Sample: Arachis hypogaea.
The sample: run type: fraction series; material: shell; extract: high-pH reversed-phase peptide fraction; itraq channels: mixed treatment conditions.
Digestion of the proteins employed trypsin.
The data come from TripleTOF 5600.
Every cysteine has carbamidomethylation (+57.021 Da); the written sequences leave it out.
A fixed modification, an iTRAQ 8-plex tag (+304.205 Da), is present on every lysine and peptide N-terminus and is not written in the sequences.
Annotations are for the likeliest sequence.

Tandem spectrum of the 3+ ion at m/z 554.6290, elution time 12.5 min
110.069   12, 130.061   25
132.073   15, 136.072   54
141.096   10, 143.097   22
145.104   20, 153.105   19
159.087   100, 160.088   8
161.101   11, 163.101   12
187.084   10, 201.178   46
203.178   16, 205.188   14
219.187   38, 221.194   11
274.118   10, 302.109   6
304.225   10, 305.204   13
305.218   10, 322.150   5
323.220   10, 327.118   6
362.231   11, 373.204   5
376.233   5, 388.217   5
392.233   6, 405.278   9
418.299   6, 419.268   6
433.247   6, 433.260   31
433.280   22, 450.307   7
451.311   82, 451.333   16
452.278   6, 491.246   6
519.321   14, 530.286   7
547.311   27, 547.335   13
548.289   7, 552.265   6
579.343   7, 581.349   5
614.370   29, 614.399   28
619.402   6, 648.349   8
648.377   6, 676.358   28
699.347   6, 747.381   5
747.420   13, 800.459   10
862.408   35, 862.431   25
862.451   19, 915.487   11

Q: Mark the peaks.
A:
  451.311 y1 +K
  614.370 y2 +Y
  800.459 y3 +W
  915.487 y4 +D
  547.311 b2 +QN
  676.358 b3 +E
  747.381 b4 +A
  862.431 b5 +D
  530.286 b2-NH3
  405.278 a1
  519.321 a2
  648.349 a3

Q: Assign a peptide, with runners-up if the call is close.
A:
  QNEADWYK (confidence 0.99)

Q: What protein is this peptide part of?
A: Glycoside hydrolase family 5 domain-containing protein (Ahy_A02g005385, A0A445E6U9), residues 211 to 218.